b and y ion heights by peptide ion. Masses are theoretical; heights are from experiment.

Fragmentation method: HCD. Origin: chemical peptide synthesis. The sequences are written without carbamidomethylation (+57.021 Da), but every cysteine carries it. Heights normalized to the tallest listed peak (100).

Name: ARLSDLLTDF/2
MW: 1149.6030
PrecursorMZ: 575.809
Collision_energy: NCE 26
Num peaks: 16
166.086 70 y1
228.146 2 b2
281.113 100 y2
328.690 6 b6 2+
341.230 1 b3
382.161 37 y3
385.232 22 b7 2+
428.262 3 b4
435.756 21 b8 2+
493.269 7 b9 2+
495.245 5 y4
543.289 14 b5
656.373 54 b6
769.457 84 b7
870.504 54 b8
985.531 42 b9

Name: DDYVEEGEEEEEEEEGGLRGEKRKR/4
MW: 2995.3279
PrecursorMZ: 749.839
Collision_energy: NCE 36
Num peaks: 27
175.119 70 y1
231.061 65 b2
294.209 35 y4 2+
303.214 10 y2
387.241 9 y6 2+
394.124 100 b3
493.193 21 b4
578.855 32 y10 2+
587.410 12 y4
601.310 12 y15 3+
622.235 9 b5
643.376 29 y11 2+
644.324 24 y16 3+
687.338 21 y17 3+
707.897 25 y12 2+
730.352 12 y18 3+
772.419 51 y13 2+
792.374 57 y20 3+
835.388 83 y21 3+
836.940 61 y14 2+
868.411 36 y22 3+
901.461 73 y15 2+
965.982 77 y16 2+
1030.504 47 y17 2+
1095.025 12 y18 2+
1123.536 65 y19 2+
1188.057 17 y20 2+

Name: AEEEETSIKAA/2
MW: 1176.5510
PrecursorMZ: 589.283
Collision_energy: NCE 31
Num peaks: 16
161.092 19 y2
201.087 100 b2
289.187 61 y3
330.130 23 b3
402.271 13 y4
459.172 10 b4
489.303 23 y5
544.759 2 b10 2+
588.215 5 b5
590.351 36 y6
719.393 30 y7
776.294 3 b7
848.436 32 y8
977.479 56 y9
1088.511 5 b10
1106.521 4 y10

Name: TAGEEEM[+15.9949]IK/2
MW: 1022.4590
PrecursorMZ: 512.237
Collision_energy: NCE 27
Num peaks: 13
147.113 3 y1
173.092 46 b2
230.114 6 b3
260.197 2 y2
359.156 3 b4
407.232 3 y3
426.194 3 y7 2+
461.713 8 y8 2+
536.275 6 y4
665.317 18 y5
794.360 8 y6
851.382 100 y7
922.419 8 y8

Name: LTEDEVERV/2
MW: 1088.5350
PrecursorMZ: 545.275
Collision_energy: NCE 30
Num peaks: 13
118.086 5 y1
215.139 45 b2
274.187 10 y2
403.230 20 y3
459.209 3 b4
486.735 5 b8 2+
488.733 9 y8 2+
502.298 22 y4
588.251 2 b5
631.341 19 y5
746.368 55 y6
875.411 100 y7
976.458 46 y8

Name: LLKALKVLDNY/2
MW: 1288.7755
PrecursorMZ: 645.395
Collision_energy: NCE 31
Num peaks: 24
182.081 71 y1
227.175 49 b2
296.124 38 y2
355.270 11 b3
411.151 11 y3
426.307 50 b4
440.323 5 b8 2+
497.837 22 b9 2+
524.235 12 y4
532.311 100 y9 2+
539.392 32 b5
554.858 13 b10 2+
588.853 25 y10 2+
623.304 8 y5
667.487 9 b6
751.398 31 y6
766.555 25 b7
864.483 38 y7
879.639 18 b8
935.520 83 y8
994.666 26 b9
1063.615 74 y9
1108.709 10 b10
1176.699 5 y10

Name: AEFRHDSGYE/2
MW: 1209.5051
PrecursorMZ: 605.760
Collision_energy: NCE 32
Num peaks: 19
148.060 35 y1
201.087 19 b2
311.124 25 y2
378.675 19 b6 2+
422.191 39 b7 2+
432.186 6 y7 2+
450.702 91 b8 2+
504.257 17 b4
505.720 11 y8 2+
532.233 20 b9 2+
570.241 8 y9 2+
641.315 18 b5
707.263 6 y6
756.342 42 b6
843.374 12 b7
863.364 10 y7
900.396 100 b8
1010.433 21 y8
1063.459 16 b9

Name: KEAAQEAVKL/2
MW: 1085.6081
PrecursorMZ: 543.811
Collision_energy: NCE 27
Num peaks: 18
132.102 4 y1
258.145 4 b2
260.197 48 y2
329.182 3 b3
359.265 5 y3
364.682 4 b7 2+
430.302 4 y4
478.264 6 b9 2+
528.278 4 b5
559.345 3 y5
657.320 9 b6
687.404 3 y6
728.357 26 b7
758.441 4 y7
827.426 100 b8
829.478 29 y8
955.521 5 b9
958.520 35 y9